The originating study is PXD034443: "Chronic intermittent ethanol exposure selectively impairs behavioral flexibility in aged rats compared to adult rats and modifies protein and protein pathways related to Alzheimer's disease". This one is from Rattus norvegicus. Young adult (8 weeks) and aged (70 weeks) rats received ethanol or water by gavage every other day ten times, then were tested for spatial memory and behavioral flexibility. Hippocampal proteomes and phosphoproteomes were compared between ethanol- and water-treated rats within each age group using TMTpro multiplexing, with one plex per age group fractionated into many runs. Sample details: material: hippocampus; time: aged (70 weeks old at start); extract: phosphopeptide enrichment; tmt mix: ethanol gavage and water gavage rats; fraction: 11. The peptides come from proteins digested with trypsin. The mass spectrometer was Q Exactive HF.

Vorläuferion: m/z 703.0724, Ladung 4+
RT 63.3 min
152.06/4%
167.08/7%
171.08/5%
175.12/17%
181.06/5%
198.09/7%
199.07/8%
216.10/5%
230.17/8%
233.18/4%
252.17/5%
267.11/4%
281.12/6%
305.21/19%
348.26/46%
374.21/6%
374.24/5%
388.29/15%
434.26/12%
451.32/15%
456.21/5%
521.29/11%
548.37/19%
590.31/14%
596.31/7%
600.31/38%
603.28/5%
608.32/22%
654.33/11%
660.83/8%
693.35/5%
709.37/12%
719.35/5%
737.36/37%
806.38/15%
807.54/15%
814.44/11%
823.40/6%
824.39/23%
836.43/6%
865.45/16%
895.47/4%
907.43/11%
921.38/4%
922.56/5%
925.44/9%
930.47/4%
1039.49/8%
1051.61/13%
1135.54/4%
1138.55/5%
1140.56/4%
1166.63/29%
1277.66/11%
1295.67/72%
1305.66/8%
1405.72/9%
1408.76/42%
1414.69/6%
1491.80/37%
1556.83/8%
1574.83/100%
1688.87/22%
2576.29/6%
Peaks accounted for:
* 175.12 = y1
* 807.54 = y4
* 922.56 = y5
* 1051.61 = y6
* 1166.63 = y7
* 1295.67 = y8
* 1408.76 = y9
* 434.26 = b1
* 521.29 = b2
* 608.32 = b3
* 737.36 = b4
* 824.39 = b5
* 925.44 = b6
* 1039.49 = b7
* 1277.66 = y8-H2O
* 1491.80 = y10-H3PO4
* 590.31 = b3-H2O
* 719.35 = b4-H2O
* 806.38 = b5-H2O
* 907.43 = b6-H2O
* 709.37 = a4
* 198.09 = internal TN-H2O
* 216.10 = internal TN
* 305.21 = tag ion
Possible peptides:
#1 (tmtpro)-ESSESTNT(ph)T(ph)IEDEDTK(tmtpro)VR (prob. 98%)
Mods: a TMTpro tag on the N-terminus, phosphorylation on T8, phosphorylation on T9 and a TMTpro tag on K16; Molecular formula: C96[13C]14H185N25[15N]4O51P2; Error: +0.2 ppm; From protein: Calcium/calmodulin-dependent protein kinase type II subunit alpha (Camk2a, P11275); Position in protein: 329-346; Organism: Rattus norvegicus; Observed mass: 2808.260 Da